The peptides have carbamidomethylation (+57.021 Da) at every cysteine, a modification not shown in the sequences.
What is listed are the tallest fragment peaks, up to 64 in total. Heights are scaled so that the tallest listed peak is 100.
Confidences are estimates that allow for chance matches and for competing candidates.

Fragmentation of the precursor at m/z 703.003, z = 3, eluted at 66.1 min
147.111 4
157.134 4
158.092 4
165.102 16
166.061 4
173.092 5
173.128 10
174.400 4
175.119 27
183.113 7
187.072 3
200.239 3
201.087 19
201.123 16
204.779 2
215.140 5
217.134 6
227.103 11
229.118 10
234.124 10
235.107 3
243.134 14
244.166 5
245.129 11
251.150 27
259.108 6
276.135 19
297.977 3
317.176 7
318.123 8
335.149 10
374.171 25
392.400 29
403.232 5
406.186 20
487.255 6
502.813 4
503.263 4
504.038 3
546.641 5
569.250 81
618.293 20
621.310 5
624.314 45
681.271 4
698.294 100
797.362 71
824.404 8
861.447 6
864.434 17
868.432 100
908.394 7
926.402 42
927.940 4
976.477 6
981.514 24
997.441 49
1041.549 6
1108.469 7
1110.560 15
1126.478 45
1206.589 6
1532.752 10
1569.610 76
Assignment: LHPEFPFIEAEVEYACR [0.99]
Mods: only the fixed ones
Intensity explained: 74%
Bond coverage: 12 of 16
Stretches of unproven order: L1-H2, P3-F5, P6-F7
Fragment ions:
147.111 4 ?
157.134 4 ?
158.092 4 y1-NH3
165.102 16 ?
166.061 4 ?
173.092 5 internal EA-CO
173.128 10 ?
174.400 4 ?
175.119 27 y1
183.113 7 ?
187.072 3 ?
200.239 3 ?
201.087 19 internal EA
201.123 16 internal EV-CO
204.779 2 ?
215.140 5 internal IE-CO
217.134 6 internal FP-CO
227.103 11 internal PE
229.118 10 internal EV
234.124 10 ?
235.107 3 internal YA
243.134 14 internal IE
244.166 5 ?
245.129 11 internal FP
251.150 27 b2
259.108 6 ?
276.135 19 ?
297.977 3 ?
317.176 7 ?
318.123 8 y2-NH3
335.149 10 y2
374.171 25 internal PEF
392.400 29 ?
403.232 5 ?
406.186 20 y3
487.255 6 internal PFIE
502.813 4 ?
503.263 4 ?
504.038 3 ?
546.641 5 ?
569.250 81 y4
618.293 20 internal PEFPF
621.310 5 ?
624.314 45 b5
681.271 4 y5-NH3
698.294 100 y5
797.362 71 y6
824.404 8 ?
861.447 6 ?
864.434 17 ?
868.432 100 b7
908.394 7 y7-H2O
926.402 42 y7
927.940 4 ?
976.477 6 ?
981.514 24 b8
997.441 49 y8
1041.549 6 ?
1108.469 7 y9-H2O
1110.560 15 b9
1126.478 45 y9
1206.589 6 ?
1532.752 10 ?
1569.610 76 ?

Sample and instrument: The sample derives from Schistosoma mansoni. Conditions of this sample: material: esophageal fragment; time: adult, 45 days after mouse infection. Protein cleavage by trypsin.